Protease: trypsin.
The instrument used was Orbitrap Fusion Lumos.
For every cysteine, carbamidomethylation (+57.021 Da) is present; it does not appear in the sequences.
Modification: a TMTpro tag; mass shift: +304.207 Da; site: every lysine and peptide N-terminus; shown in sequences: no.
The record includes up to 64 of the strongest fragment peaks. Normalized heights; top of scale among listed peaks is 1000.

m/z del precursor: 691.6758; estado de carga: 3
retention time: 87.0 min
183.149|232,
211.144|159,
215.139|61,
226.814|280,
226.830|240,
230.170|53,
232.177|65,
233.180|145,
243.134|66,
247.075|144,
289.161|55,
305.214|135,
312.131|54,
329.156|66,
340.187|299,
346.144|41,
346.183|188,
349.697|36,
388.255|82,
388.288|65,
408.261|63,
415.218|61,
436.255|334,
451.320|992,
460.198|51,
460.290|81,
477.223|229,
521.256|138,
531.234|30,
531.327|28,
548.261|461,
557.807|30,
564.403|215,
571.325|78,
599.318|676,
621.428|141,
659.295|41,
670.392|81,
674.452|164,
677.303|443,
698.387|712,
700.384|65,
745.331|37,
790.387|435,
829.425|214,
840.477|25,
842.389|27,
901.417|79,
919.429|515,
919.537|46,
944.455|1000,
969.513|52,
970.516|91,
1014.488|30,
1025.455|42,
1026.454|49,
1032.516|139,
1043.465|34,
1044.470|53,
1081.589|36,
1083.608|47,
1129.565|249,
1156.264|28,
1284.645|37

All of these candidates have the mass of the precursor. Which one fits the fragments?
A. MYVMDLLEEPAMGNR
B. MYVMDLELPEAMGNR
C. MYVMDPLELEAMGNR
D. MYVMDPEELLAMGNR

MYVMDPLELEAMGNR (C).

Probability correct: 99%
Fragment ions:
183.15,int(PL-CO)
211.14,int(PL)
215.14,int(LE-CO)
243.13,int(LE)
247.08,int(MD)
289.16,y2
305.21,cleaved tag
329.16,y3-NH3
340.19,int(PLE)
346.14,int(VMD)
346.18,y3
408.26,a1
436.26,b1
460.20,y4-NH3
477.22,y4
531.23,y5-NH3
548.26,y5
571.33,a2
599.32,b2
659.30,y6-H2O
670.39,a3
677.30,y6
698.39,b3
790.39,y7
829.43,b4
901.42,y8-H2O
919.43,y8
944.46,b5
1032.52,y9
1129.57,y10